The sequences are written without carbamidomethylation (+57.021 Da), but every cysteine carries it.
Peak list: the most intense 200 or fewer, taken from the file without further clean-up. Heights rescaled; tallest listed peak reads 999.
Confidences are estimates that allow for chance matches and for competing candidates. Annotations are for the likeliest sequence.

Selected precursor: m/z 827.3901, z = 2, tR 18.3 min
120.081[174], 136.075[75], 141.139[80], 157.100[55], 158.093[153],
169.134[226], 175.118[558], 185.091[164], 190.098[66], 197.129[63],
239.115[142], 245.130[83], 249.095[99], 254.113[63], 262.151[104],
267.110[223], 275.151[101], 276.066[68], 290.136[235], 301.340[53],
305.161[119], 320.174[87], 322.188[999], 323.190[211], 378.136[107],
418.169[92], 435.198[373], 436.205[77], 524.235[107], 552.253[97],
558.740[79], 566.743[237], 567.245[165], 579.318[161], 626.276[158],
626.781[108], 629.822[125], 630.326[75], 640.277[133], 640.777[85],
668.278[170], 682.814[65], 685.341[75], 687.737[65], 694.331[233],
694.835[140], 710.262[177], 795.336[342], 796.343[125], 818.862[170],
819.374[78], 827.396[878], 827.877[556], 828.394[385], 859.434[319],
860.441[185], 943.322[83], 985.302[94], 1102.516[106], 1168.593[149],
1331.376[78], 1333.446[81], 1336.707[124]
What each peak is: immonium F (120.081) | y1-NH3 (158.093) | y1 (175.118) | a2 (239.115) | b2-H2O (249.095) | y2 (262.151) | b2 (267.110) | b3-H2O (378.136) | b4 (552.253) | b9 2+ (566.743) | b9 2+ 13C (567.245) | y5 (579.318) | y10 2+ (629.822) | y10 2+ 13C (630.326) | b10 2+ (640.277) | b10 2+ 13C (640.777) | y11-H2O 2+ (685.341) | y11 2+ (694.331) | y11 2+ 13C (694.835) | b6 (795.336) | b6 13C (796.343) | parent-NH3 2+ (818.862) | y7 (859.434) | y7 13C (860.441) | y9 (1102.516)
Candidate: HEERQDE[Methyl]HGFISR
Confidence: fairly confident
Modified residues: methylation on E7 | Calculated mass: 1652.7655 Da | Matched intensity: 39% | Backbone bonds with an ion: 9 of 12 | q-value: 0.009 | Protein: Alpha-crystallin B chain (Cryab, P23927) | Residues: 104-116 | Neutral mass: 1652.766 Da

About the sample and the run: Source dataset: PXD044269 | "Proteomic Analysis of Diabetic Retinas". The specimen is from Mus musculus. Recorded for this sample: strain: C57BL/6J; material: retina; extract: global proteome (no glycan enrichment). enzyme=trypsin. Fragment spectra were generated by HCD and measured on LTQ Orbitrap Velos.